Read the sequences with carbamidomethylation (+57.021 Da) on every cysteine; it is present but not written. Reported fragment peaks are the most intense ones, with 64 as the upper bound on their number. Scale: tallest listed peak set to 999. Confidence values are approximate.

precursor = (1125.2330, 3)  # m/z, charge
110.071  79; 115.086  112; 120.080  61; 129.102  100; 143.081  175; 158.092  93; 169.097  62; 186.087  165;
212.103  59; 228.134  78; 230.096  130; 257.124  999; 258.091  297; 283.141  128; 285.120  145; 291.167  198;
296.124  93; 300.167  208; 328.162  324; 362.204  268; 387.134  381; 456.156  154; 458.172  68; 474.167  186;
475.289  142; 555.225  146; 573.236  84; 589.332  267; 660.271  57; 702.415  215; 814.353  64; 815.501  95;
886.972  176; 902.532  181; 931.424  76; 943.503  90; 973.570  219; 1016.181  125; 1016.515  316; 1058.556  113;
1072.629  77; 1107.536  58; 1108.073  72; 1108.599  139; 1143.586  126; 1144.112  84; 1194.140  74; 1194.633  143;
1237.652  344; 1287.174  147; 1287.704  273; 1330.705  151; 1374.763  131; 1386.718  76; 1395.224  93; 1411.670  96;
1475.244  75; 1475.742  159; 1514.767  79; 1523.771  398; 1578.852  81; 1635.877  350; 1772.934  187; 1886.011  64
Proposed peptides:
1) AANAPCESVSTAVTELHGGFSGGTVASLLNLAGSK: 0.99
PTMs: only the fixed ones | Chemical formula: C143H233N41O51S | Theoretical neutral mass: 3372.6620 Da | Precursor mass error: +4.5 ppm | Backbone bonds with an ion: 24 of 34 | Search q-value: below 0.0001 | Protein: Saccharopine dehydrogenase domain-containing protein (TGME49_215290, S8ESS6) | Residues: 178-212 | Species: Toxoplasma gondii | Measured neutral mass: 3372.677 Da | Order taken from the database: T11-V13, T14-E15, G19-F20, S21-T24, G33-K35
Peak assignments: 110.071 (imm. H); 115.086 (a2); 120.080 (imm. F); 129.102 (y1-H2O); 143.081 (b2); 158.092 (AN-CO internal); 169.097 (AP internal); 186.087 (AN internal); 228.134 (LN internal); 230.096 (PC-CO internal); 257.124 (b3); 258.091 (PC internal); 283.141 (NAP internal); 291.167 (y3); 300.167 (a4); 328.162 (b4); 362.204 (y4); 387.134 (PCE internal); 458.172 (APCE internal); 474.167 (PCES internal); 475.289 (y5); 573.236 (PCESV internal); 589.332 (y6); 660.271 (PCESVS internal); 702.415 (y7); 815.501 (y8); 886.972 (y19²⁺); 902.532 (y9); 943.503 (y20²⁺); 973.570 (y10); 1058.556 (y22²⁺); 1072.629 (y11); 1194.140 (y25²⁺); 1194.633 (y25²⁺ iso1); 1237.652 (y26²⁺); 1287.174 (y27²⁺); 1330.705 (y28²⁺); 1374.763 (y15); 1386.718 (y29-NH3²⁺); 1395.224 (y29²⁺); 1475.244 (y30²⁺); 1475.742 (y30²⁺ iso1); 1514.767 (y31-H2O²⁺); 1523.771 (y31²⁺); 1578.852 (y17); 1635.877 (y18); 1772.934 (y19); 1886.011 (y20)

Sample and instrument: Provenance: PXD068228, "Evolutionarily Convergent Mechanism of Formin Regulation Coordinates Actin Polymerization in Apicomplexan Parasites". Sample origin: Toxoplasma gondii ME49. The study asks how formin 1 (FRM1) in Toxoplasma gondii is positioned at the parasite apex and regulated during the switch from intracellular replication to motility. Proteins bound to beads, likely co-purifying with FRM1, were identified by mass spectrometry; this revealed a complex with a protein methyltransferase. The sample: strain: ME49; extract: in-gel tryptic digest. Proteolysis: trypsin. The mass spectrometer used for acquisition was Orbitrap Eclipse.